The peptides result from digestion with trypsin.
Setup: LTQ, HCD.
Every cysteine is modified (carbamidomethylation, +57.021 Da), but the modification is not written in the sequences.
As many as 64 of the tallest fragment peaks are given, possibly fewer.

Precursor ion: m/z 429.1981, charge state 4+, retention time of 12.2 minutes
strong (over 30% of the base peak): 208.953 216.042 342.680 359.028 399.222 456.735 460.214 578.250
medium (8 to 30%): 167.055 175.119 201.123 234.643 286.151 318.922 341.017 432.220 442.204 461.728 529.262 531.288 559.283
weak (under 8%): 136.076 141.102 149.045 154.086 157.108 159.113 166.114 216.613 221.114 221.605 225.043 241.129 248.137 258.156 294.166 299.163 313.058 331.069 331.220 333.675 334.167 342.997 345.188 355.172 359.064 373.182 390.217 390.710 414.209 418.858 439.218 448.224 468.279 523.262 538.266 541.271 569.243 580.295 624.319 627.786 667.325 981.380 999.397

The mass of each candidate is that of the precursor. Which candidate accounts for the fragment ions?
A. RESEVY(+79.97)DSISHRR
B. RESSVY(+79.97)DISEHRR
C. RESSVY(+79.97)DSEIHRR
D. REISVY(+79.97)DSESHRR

The answer is RESSVY(+79.97)DISEHRR, option B. Number of matched b and y ions: 7 for A, 16 for B, 14 for C and 7 for D.

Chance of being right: 98%
Labelled peaks: {"175.119": "y1", "331.220": "y2", "166.114": "y2 2+", "468.279": "y3", "234.643": "y3 2+", "299.163": "y4 2+", "342.680": "y5 2+", "399.222": "y6 2+", "456.735": "y7 2+", "578.250": "y8 2+", "627.786": "y9 2+", "418.858": "y9 3+", "286.151": "b2", "373.182": "b3", "460.214": "b4", "559.283": "b5", "157.108": "y1-H2O", "580.295": "y4-NH3", "667.325": "y5-NH3", "333.675": "y5-H2O 2+", "334.167": "y5-NH3 2+", "390.217": "y6-H2O 2+", "390.710": "y6-NH3 2+", "448.224": "y7-NH3 2+", "569.243": "y8-H2O 2+", "355.172": "b3-H2O", "442.204": "b4-H2O", "221.605": "b4-H2O 2+", "541.271": "b5-H2O", "258.156": "a2", "345.188": "a3", "432.220": "a4", "531.288": "a5", "201.123": "internal-IS", "294.166": "internal-HR", "331.069": "internal-Y(+79.97)D-CO", "359.064": "internal-Y(+79.97)D", "136.076": "Y immonium", "216.042": "Y(ph) immonium"}